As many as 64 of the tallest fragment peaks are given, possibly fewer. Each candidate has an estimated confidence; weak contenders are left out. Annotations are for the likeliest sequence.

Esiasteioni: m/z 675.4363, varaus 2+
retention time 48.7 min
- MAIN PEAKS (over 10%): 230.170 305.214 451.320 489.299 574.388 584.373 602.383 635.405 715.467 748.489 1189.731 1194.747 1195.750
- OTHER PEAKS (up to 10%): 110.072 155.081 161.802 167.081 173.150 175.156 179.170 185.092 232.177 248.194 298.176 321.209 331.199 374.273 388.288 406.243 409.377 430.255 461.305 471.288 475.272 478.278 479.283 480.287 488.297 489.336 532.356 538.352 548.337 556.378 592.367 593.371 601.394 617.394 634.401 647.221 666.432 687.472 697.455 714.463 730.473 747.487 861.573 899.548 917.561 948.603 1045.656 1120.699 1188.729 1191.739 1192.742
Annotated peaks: 451.320 y(1), 538.352 y(2), 635.405 y(3), 748.489 y(4), 861.573 y(5), 948.603 y(6), 489.299 b(2), 602.383 b(3), 715.467 b(4), 899.548 b(6), 617.394 y(3)-18, 730.473 y(4)-18, 471.288 b(2)-18, 584.373 b(3)-18, 697.455 b(4)-18, 374.273 a(1), 461.305 a(2), 574.388 a(3), 687.472 a(4), 666.432 p-18(2+), 167.081 PS-18 internal, 185.092 PS internal, 298.176 LPS internal, 305.214 intact tag
Sequence: [+304.2071]-PSILPSK[+304.2071]
How sure: confident
Also possible: none in contention
Modifications: a TMTpro tag on the N-terminus and a TMTpro tag on K7; Theoretical neutral mass: 1348.8575 Da; Mass error: +0.4 ppm; Explained intensity: 73%; Bonds covered: 6 of 6; Observed mass: 1348.858 Da; Residues the ladder does not order: none

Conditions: Organism: Homo sapiens. Sample details: strain: PC3; fraction: 18. The peptides result from digestion with trypsin. Fragment spectra were generated by HCD and measured on Q Exactive.